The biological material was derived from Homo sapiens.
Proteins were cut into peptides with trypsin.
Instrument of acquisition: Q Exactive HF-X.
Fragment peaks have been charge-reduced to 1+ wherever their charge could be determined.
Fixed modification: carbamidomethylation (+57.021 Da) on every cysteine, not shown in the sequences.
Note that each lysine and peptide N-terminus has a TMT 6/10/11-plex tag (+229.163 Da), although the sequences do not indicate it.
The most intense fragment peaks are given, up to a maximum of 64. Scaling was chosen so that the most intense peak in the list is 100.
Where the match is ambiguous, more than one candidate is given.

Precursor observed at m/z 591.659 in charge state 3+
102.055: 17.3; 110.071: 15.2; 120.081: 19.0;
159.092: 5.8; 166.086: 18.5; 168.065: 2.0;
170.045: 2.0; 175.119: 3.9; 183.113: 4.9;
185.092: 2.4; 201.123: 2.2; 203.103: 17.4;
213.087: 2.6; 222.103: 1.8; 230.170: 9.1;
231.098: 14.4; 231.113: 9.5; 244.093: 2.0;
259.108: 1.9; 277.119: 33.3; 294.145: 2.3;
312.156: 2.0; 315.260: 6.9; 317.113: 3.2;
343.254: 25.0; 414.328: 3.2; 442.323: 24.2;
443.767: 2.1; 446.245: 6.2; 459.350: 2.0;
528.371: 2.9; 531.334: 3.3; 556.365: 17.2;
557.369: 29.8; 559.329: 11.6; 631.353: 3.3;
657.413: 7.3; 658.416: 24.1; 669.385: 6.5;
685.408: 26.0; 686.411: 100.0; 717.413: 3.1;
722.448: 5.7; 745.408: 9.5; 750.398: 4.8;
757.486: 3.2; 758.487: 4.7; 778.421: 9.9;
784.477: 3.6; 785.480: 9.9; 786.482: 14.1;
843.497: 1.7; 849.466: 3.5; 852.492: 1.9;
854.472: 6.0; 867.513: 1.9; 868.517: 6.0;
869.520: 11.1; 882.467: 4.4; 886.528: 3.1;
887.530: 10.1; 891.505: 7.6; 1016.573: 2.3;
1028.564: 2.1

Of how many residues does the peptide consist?
12 residues.

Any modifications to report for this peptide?
None to report.

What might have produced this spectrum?
DTLWHLFNTLQR (0.99)

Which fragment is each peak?
175.119 = y1 | 631.353 = y5 | 778.421 = y6 | 891.505 = y7 | 1028.564 = y8 | 446.245 = b2 | 559.329 = b3 | 745.408 = b4 | 882.467 = b5 | 531.334 = a3 | 717.413 = a4 | 854.472 = a5 | 110.071 = immonium H | 120.081 = immonium F | 159.092 = immonium W | 230.170 = tag ion

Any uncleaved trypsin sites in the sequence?
The peptide contains none.

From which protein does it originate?
Mitochondrial antiviral-signaling protein (MAVS, Q7Z434), residues 53 to 64.

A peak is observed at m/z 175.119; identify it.
Peak at m/z 175.119, assigned y1: the last residue (R), charge 1+.